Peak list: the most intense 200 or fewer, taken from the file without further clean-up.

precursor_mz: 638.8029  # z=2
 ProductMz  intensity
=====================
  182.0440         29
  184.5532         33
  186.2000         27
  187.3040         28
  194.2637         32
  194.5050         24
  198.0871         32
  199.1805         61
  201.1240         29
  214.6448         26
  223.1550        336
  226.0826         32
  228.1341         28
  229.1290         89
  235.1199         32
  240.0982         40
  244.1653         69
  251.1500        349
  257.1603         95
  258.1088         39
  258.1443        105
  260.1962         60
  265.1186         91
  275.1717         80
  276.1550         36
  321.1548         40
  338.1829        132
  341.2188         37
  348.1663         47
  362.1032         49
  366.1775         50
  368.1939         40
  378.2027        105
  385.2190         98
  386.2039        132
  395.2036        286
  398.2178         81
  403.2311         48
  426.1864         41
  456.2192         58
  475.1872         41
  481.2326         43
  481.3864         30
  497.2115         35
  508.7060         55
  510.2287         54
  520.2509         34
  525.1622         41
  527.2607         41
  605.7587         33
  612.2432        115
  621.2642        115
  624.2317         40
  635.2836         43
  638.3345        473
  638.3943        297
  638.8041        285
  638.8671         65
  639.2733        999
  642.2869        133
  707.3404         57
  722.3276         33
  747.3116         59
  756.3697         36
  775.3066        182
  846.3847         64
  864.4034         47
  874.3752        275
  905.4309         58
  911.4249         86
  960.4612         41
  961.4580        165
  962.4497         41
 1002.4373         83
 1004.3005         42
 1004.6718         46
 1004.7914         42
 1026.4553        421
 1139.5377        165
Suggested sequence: HLDMDYVQQK
Certainty: 0.99
Modified residues: none
Calculated mass: 1275.5918 Da
Precursor error: -0.4 ppm
Explained intensity: 43%
Cleavages seen: 8 of 9
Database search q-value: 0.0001
Observed mass: 1275.591 Da
Order not shown by the fragments: Q9-K10
Ions assigned: a2 (223.1550) | VQ internal (228.1341) | b2 (251.1500) | y2-18 (257.1603) | y2-17 (258.1443) | y2 (275.1717) | a3 (338.1829) | b3-18 (348.1663) | DMD internal (362.1032) | b3 (366.1775) | y3-18 (385.2190) | y3-17 (386.2039) | y3 (403.2311) | y7^2+ (456.2192) | LDMD internal (475.1872) | b4 (497.2115) | DMDY internal (525.1622) | b5 (612.2432) | parent^2+ (638.8041) | a6 (747.3116) | b6 (775.3066) | a7 (846.3847) | b7 (874.3752) | y7 (911.4249) | b8 (1002.4373) | y8 (1026.4553) | y9 (1139.5377)

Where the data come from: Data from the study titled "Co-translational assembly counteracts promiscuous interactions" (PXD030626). Species sampled: Saccharomyces cerevisiae. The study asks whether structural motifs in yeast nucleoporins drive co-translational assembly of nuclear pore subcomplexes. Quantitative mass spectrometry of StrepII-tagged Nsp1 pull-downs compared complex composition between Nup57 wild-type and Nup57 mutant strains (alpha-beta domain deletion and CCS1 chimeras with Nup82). Conditions of this sample: material: affinity pull-down eluate. Protein digestion was performed with trypsin. Acquisition instrument: Orbitrap Fusion Lumos. Processing: isotope clusters collapsed and converted to charge 1; other peaks left as measured.